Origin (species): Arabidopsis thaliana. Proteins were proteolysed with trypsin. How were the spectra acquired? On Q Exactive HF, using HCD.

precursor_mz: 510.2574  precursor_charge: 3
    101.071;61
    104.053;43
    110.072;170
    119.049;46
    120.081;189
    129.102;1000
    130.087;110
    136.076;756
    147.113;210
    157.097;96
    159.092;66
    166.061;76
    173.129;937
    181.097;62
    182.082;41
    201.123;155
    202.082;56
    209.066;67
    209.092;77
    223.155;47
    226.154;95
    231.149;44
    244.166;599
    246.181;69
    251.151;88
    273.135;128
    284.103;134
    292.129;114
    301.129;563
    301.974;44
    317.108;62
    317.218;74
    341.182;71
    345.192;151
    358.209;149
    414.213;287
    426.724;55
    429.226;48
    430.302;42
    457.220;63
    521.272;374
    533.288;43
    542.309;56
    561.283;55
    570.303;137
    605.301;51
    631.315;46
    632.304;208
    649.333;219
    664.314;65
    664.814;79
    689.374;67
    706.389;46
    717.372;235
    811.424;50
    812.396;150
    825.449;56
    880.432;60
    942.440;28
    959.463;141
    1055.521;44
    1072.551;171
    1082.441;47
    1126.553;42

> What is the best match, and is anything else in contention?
{"GVYHLFYQYNPK": "very strong"}

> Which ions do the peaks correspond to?
129.102 [a2]; 136.076 [imm. Y]; 244.166 [y2]; 301.129 [int YH]; 521.272 [y4]; 414.213 [int YHL]; 717.372 [b6]; 649.333 [y5]; 147.113 [y1]; 632.304 [y5-NH3]; 120.081 [imm. F]; 1072.551 [y8]; 110.072 [imm. H]; 812.396 [y6]; 358.209 [y3]; 959.463 [y7]; 570.303 [b5]; 273.135 [int YH-CO]; 292.129 [int YQ]; 130.087 [y1-NH3]; 157.097 [b2]; 226.154 [y2-H2O]; 251.151 [int HL]; 341.182 [y3-NH3]; 689.374 [a6]; 457.220 [b4]; 101.071 [imm. Q]; 880.432 [b7]; 542.309 [a5]; 561.283 [int YHLF]; 605.301 [y9^2]; 429.226 [a4]; 223.155 [int HL-CO]; 1055.521 [y8-NH3]; 942.440 [y7-NH3]
Probably mixed in: SLSNDWEEHLAVK [z=3] - 201.123 [b2]; 246.181 [y2]; 317.218 [y3]; 430.302 [y4]; 825.449 [y7]; 1126.553 [y9]